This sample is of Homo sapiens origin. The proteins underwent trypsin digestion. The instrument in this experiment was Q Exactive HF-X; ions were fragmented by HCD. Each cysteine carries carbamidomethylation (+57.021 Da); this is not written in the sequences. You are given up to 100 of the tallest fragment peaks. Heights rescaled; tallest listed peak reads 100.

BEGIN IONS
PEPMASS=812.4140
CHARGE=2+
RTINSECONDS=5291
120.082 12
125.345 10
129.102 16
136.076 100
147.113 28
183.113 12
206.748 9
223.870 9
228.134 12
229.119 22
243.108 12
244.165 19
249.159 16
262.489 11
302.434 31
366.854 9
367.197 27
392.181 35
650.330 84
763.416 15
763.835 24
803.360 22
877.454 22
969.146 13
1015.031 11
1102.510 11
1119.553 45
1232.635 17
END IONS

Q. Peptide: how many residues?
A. The peptide has 13 residues.

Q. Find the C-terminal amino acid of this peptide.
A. Lysine (K)

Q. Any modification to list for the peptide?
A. None.

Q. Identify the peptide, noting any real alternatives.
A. IDYINQNLPWGYK
Reliability: secure, 99%

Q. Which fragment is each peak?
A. 147.113 y1, 367.197 y3, 650.330 y5, 763.416 y6, 877.454 y7, 1119.553 y9, 1232.635 y10, 229.119 b2, 392.181 b3, 129.102 y1-H2O, 228.134 int(IN), 243.108 int(NQ), 136.076 immonium Y

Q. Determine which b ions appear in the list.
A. b2 and b3.

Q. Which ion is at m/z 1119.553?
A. m/z 1119.553 is identified as y9, representing the last 9 residues (NQNLPWGYK), charge 1+.